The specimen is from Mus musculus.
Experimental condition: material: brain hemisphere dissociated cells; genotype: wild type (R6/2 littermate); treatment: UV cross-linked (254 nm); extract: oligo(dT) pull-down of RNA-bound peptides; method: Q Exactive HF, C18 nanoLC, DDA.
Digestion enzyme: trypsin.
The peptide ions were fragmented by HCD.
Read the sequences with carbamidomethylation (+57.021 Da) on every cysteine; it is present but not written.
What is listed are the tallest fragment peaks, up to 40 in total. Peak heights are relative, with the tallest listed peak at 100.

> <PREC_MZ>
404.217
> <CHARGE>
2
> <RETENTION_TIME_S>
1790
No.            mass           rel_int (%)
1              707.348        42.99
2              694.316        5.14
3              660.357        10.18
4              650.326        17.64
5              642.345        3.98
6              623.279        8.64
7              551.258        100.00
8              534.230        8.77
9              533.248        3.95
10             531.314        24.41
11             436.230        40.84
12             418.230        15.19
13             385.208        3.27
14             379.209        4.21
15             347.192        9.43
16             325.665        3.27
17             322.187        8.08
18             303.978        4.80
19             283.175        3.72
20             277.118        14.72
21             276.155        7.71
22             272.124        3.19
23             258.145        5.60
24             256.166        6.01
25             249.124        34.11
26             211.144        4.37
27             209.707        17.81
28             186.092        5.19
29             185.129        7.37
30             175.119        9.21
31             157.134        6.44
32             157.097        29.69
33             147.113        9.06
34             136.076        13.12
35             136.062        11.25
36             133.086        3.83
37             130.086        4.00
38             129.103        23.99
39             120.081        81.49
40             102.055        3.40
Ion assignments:
147.113  y1 +K
276.155  y2 +E
347.192  y3 +A
418.230  y4 +A
531.314  y5 +I
660.357  y6 +E
277.118  b2 +FE
129.103  y1-H2O
130.086  y1-NH3
258.145  y2-H2O
642.345  y6-H2O
249.124  a2
256.166  IAA internal
272.124  AAE internal
385.208  EIAA internal
102.055  imm. E
120.081  imm. F
Peptide call: FEIAAEK
Estimated confidence: firm, 99%
Modifications: none
Calculated mass: 806.4174 Da
Explained intensity: 42%
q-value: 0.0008
From protein: Phytanoyl-CoA hydroxylase-interacting protein-like (Phyhipl, Q8BGT8)
Residues: 251-257
Organism: Mus musculus
Residues the ladder does not order: none